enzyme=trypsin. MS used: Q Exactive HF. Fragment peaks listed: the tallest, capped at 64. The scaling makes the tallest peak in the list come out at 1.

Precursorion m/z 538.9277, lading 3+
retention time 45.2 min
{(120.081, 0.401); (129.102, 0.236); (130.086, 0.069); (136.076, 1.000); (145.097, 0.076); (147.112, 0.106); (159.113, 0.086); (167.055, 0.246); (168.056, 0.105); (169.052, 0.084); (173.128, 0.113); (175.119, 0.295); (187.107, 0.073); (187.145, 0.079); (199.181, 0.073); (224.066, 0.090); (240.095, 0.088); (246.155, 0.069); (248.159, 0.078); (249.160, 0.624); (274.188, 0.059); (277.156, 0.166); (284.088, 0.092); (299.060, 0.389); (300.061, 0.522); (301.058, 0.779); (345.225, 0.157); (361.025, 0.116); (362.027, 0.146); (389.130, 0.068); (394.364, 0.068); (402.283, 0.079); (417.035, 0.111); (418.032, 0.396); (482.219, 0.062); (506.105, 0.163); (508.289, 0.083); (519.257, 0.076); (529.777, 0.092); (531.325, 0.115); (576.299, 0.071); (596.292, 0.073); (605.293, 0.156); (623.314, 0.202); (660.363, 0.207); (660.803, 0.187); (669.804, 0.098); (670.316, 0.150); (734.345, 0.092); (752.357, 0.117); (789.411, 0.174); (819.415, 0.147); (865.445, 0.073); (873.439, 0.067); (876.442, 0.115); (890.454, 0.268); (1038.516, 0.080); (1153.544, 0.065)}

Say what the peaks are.
175.119 -> y1; 274.188 -> y2; 402.283 -> y3; 531.325 -> y4; 660.363 -> y5; 789.411 -> y6; 890.454 -> y7; 519.257 -> y8^2+; 605.293 -> y10^2+; 669.804 -> y11^2+; 277.156 -> b2; 873.439 -> y7-NH3; 596.292 -> y10-H2O^2+; 660.803 -> y11-H2O^2+; 249.160 -> a2; 120.081 -> F immonium; 136.076 -> Y immonium

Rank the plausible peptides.
YIEGDFTEEEKVR (0.99)

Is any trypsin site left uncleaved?
Yes, 1; the enzyme did not cut after K11.